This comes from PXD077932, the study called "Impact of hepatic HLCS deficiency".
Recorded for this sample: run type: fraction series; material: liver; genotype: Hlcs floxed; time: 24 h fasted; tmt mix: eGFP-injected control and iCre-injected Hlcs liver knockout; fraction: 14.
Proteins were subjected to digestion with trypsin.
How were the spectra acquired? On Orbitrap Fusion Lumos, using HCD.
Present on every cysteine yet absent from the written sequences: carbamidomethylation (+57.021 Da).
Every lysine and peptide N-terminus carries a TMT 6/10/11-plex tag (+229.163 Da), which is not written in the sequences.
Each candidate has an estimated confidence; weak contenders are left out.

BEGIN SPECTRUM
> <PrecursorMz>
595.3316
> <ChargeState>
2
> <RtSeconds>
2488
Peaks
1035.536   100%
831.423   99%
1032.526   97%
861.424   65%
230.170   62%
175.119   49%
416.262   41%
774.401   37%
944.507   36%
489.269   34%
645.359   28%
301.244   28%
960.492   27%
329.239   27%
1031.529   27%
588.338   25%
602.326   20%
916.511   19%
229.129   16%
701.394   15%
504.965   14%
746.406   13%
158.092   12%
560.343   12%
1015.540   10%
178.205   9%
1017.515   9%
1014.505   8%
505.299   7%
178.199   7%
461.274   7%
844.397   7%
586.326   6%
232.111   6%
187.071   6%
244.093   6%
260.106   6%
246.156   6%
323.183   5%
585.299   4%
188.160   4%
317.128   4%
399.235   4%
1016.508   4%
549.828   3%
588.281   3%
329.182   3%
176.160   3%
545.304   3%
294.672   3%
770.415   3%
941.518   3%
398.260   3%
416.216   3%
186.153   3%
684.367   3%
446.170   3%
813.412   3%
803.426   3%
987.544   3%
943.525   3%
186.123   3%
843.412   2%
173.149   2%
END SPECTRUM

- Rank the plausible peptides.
  VCVGEGLAR
Posterior probability: 99%
Lower-ranked matches: -

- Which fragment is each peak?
  158.092 = y1-NH3, 175.119 = y1, 187.071 = int. GE, 229.129 = y2-NH3, 230.170 = whole tag, 232.111 = int. CV-CO, 244.093 = int. GEG, 246.156 = y2, 260.106 = int. CV, 301.244 = a1, 317.128 = int. CVG, 329.239 = b1, 399.235 = y4-NH3, 416.262 = y4, 446.170 = int. CVGE, 461.274 = a2, 489.269 = b2, 545.304 = y5, 560.343 = a3, 585.299 = y6-NH3, 586.326 = precursor-H2O^2, 588.338 = b3, 602.326 = y6, 645.359 = b4, 684.367 = y7-NH3, 701.394 = y7, 746.406 = a5, 774.401 = b5, 803.426 = a6, 813.412 = b6-H2O, 831.423 = b6, 843.412 = y8-H2O, 844.397 = y8-NH3, 861.424 = y8, 916.511 = a7, 944.507 = b7, 987.544 = a8, 1015.540 = b8

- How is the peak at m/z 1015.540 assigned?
  That's b8 at m/z 1015.540, in other words the first 8 residues (VCVGEGLA), charge 1+.

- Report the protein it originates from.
  Cytochrome P450 2E1 (Cyp2e1, Q05421), residues 436 to 444.

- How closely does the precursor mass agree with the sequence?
  -0.1 ppm, based on a calculated m/z of 595.3317.